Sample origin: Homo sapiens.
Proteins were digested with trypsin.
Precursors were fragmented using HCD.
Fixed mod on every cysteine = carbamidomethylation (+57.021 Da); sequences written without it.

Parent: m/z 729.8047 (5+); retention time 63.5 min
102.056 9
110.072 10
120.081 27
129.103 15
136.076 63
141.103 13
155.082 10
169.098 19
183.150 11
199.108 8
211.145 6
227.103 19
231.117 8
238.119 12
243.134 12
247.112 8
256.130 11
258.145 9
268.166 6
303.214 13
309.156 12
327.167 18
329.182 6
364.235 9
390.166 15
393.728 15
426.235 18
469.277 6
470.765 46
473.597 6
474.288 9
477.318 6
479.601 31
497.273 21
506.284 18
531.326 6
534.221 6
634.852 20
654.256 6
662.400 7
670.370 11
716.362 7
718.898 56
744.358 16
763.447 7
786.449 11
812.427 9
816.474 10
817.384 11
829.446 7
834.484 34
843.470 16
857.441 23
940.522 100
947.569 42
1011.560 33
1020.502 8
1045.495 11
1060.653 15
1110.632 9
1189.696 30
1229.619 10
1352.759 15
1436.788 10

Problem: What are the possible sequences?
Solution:
  LLHINATALLEYPEYSGPLLPASAVAPGPSALDRK | near certain, 99%

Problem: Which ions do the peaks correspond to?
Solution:
mz,ion
102.056,imm. E
110.072,imm. H
129.103,y1-18
136.076,imm. Y
141.103,internal-PA-28
155.082,internal-GP
169.098,internal-PA
183.150,internal-PL-28
199.108,internal-PE-28
211.145,internal-PL
227.103,internal-PE
238.119,internal-PAS-18
243.134,internal-LE
256.130,internal-PAS
258.145,internal-SAV
268.166,internal-GPL
303.214,y2
327.167,internal-PASA
329.182,internal-ASAV
364.235,b3
390.166,internal-EYP
393.728,y7^2
426.235,internal-PASAV
470.765,y9^2
474.288,b9^2
477.318,b4
479.601,y15^3
497.273,y10-18^2
506.284,y10^2
531.326,y4
534.221,internal-PEYSG
634.852,y13^2
662.400,b6
670.370,y14^2
718.898,y15^2
763.447,b7
786.449,y7
816.474,b8-18
834.484,b8
843.470,y8
940.522,y9
947.569,b9
1011.560,y10
1060.653,b10
1110.632,y11
1189.696,b11
1352.759,b12
1436.788,y15

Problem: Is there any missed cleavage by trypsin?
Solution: 1 in total, after R34.

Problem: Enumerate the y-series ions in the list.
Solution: y2, y4, y7, y8, y9, y10, y11, y13, y14 and y15.